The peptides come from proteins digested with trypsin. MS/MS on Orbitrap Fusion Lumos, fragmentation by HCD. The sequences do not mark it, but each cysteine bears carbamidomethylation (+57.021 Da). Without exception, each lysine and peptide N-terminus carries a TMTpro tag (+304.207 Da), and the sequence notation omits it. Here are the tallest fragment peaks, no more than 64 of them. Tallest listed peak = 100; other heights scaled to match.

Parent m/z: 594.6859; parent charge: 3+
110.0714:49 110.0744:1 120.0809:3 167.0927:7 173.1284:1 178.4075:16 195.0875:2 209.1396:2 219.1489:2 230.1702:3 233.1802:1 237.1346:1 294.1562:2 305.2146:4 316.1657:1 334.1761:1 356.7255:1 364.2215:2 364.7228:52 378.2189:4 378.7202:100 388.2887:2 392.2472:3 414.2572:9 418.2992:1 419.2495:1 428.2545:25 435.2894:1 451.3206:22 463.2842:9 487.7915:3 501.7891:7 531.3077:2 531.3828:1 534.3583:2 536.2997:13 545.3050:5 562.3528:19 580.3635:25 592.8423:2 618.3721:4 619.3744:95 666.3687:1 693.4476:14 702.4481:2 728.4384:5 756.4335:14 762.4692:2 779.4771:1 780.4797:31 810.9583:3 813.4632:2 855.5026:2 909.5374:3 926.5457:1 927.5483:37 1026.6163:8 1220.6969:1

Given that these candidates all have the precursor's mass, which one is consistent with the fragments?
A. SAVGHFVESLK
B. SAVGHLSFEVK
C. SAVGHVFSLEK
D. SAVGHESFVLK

C - SAVGHVFSLEK.

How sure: almost certain, 99%
Annotation:
imm(H): 110.07
imm(F): 120.08
GH-CO internal: 167.09
GH internal: 195.09
HV-CO internal: 209.14
HV internal: 237.13
VGH internal: 294.16
cleaved tag: 305.21
VFS-H2O internal: 316.17
VFS internal: 334.18
b5²⁺: 378.72
b1: 392.25
b6-H2O²⁺: 419.25
b6²⁺: 428.25
a2: 435.29
y1: 451.32
b2: 463.28
b7²⁺: 501.79
a3: 534.36
b8-H2O²⁺: 536.30
b8²⁺: 545.31
b3: 562.35
y2: 580.36
b9-H2O²⁺: 592.84
b4: 619.37
b10²⁺: 666.37
y3: 693.45
a5: 728.44
b5: 756.43
y4-H2O: 762.47
y4: 780.48
b6: 855.50
y5-H2O: 909.54
y5: 927.55
y6: 1026.62
y8: 1220.70